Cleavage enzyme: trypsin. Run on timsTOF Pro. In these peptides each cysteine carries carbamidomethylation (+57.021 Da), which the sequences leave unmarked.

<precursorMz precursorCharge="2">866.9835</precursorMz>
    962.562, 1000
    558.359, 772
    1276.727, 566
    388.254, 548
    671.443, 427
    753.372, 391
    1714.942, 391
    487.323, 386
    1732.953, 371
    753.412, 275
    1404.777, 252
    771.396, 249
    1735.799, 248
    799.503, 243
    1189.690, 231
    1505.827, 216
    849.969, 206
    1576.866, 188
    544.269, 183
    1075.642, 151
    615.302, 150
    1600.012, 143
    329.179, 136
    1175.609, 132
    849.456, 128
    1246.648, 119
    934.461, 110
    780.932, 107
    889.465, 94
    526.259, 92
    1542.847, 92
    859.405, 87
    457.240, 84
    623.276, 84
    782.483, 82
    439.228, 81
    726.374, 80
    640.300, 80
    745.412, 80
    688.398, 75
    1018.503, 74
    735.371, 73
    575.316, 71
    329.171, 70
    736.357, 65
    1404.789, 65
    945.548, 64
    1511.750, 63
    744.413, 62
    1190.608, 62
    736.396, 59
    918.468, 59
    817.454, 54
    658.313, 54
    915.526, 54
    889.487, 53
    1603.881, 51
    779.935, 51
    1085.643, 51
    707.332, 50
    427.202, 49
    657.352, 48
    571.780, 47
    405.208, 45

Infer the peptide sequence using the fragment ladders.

Precursor at m/z 866.9835 and 2+, hence neutral mass 1731.952 Da.

y ions in order from the C-terminus, measured from water plus a proton (19.018):
y? 388.254: +369.236 = an unassigned stretch
y? 487.323: +99.069 = V
y? 558.359: +71.036 = A
y? 671.443: +113.084 = L/I
y? 799.503: +128.060 = Q
y? 962.562: +163.059 = Y
y? 1075.642: +113.080 = L/I
y? 1189.690: +114.048 = N
y? 1276.727: +87.037 = S
y? 1404.789: +128.062 = Q
y? 1505.827: +101.038 = T
y? 1576.866: +71.039 = A
Whole peptide (MH+) minus the last y ion: 156.09 = a gap (could be R, or G + V, in either order)

b fragments, read from the N-terminus, starting with one proton (1.007):
b? 329.179: +328.172 = an unassigned stretch
b? 457.240: +128.061 = Q
b? 544.269: +87.029 = S
b? 658.313: +114.044 = N
b? 771.396: +113.083 = L/I
b? 934.461: +163.065 = Y
b? 1175.609: +241.148 = a gap (could be L/I + Q, in either order)
b? 1246.648: +71.039 = A

Combined: [156.09 Da]ATQSNLYQLAV[369.236 Da]. These steps give only the mass of each gap. L stands for leucine or isoleucine, which have the same mass.

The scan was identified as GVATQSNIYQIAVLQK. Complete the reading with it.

GV weighs 156.090, for the gap of 156.09.
LQK weighs 369.238, for the gap of 369.236.
Peptide mass: 1731.952 Da (calculated).

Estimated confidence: high
Annotated peaks:
- 329.179: b4
- 388.254: y3
- 439.228: b5-H2O
- 457.240: b5
- 487.323: y4
- 526.259: b6-H2O
- 544.269: b6
- 558.359: y5
- 640.300: b7-H2O
- 658.313: b7
- 671.443: y6
- 744.413: y13-H2O++
- 753.412: y13++
- 771.396: b8
- 779.935: y14-H2O++
- 782.483: y7-NH3
- 799.503: y7
- 934.461: b9
- 945.548: y8-NH3
- 962.562: y8
- 1075.642: y9
- 1175.609: b11
- 1189.690: y10
- 1246.648: b12
- 1276.727: y11
- 1404.789: y12
- 1505.827: y13
- 1576.866: y14
- 1732.953: p